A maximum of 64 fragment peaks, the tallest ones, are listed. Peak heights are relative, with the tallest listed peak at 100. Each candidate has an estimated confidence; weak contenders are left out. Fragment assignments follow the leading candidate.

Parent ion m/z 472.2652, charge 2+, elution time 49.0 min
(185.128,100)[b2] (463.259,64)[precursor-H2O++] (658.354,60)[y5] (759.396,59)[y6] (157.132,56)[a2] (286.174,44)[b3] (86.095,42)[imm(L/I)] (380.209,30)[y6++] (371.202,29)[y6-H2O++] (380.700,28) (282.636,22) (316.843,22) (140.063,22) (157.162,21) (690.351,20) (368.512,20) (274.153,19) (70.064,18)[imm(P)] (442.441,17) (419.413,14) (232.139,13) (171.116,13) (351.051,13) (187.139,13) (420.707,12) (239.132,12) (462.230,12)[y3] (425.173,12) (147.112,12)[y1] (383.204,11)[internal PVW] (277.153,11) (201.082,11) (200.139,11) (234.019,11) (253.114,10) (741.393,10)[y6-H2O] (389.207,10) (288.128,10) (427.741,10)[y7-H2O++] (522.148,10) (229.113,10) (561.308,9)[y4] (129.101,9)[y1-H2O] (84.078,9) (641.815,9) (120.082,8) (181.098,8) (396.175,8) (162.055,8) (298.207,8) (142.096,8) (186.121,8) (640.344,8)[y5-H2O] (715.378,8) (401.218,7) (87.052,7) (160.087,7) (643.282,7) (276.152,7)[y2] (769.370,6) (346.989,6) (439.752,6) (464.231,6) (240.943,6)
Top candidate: ALTPVWEK [secure]
Mods: none | Calculated monoisotopic mass: 942.5175 Da | Mass error: -1.7 ppm | Explained intensity: 53% | Measured neutral mass: 942.516 Da | Stretches of unproven order: A1-L2

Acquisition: Taxonomy: Morus alba. Experimental condition: material: suspension culture cells; extract: total protein, phenol extraction, tryptic digest. Digestion protease: trypsin. Peptides were fragmented with CID and the spectra were recorded on 6550 iFunnel Q-TOF LC/MS.